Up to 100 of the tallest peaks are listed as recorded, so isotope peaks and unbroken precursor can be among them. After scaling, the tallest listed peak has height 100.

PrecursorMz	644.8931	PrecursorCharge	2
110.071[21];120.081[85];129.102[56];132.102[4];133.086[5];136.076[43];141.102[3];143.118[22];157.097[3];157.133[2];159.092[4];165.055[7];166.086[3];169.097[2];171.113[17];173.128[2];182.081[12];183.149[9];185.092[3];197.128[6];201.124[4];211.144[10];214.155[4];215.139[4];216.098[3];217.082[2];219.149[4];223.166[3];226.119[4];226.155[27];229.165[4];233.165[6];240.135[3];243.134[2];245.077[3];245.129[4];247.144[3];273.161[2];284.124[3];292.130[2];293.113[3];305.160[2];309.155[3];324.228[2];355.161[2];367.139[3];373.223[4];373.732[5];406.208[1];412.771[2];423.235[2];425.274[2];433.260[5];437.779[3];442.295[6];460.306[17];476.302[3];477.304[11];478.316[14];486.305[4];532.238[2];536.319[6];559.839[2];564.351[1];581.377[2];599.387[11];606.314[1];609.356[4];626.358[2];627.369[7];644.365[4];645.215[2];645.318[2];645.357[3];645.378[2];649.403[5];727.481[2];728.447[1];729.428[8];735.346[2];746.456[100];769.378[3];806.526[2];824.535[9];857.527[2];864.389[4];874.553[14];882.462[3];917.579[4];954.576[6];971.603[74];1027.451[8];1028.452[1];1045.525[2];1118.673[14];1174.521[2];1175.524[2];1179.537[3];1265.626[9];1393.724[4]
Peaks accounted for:
y1: 166.09
y3: 423.24
y4: 536.32
y5: 649.40
y6: 746.46
y6(2+): 373.73
y7: 874.55
y7(2+): 437.78
y8: 971.60
y8(2+): 486.31
y9: 1118.67
y9(2+): 559.84
b2: 171.11
y2-NH3: 305.16
y3-NH3: 406.21
y6-H2O: 728.45
y6-NH3: 729.43
y7-NH3: 857.53
y8-NH3: 954.58
y8-H2O(2+): 477.30
a2: 143.12
internal PL-CO: 183.15
internal IT-H2O: 197.13
internal PL: 211.14
internal IT: 215.14
internal VF-CO: 219.15
internal PK: 226.16
internal FP: 245.13
internal VF: 247.14
internal PLI: 324.23
internal FPK: 373.22
internal PLIT: 425.27
internal PLITR: 581.38
Imm-F: 120.08
Likeliest peptide: AVFPKPLITRF
Estimated confidence: 0.99
Monoisotopic mass: 1287.7703 Da
Precursor error: +1.0 ppm
Bonds covered: 8 of 10
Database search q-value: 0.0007
Protein: Neuropilin-1 (NRP1, O14786)
Location: 393-403
Organism: Homo sapiens
Residues the ladder does not order: A1-V2, T9-R10

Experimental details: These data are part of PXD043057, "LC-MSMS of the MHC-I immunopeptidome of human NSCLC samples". organism=Homo sapiens. Sample conditions: material: lung tumor tissue; clinical group: non-small cell lung carcinoma; extract: MHC class I immunoprecipitation (W6/32), eluted peptides. Data were acquired on peptides that had not been treated with a protease. For these measurements the instrument was orbitrap.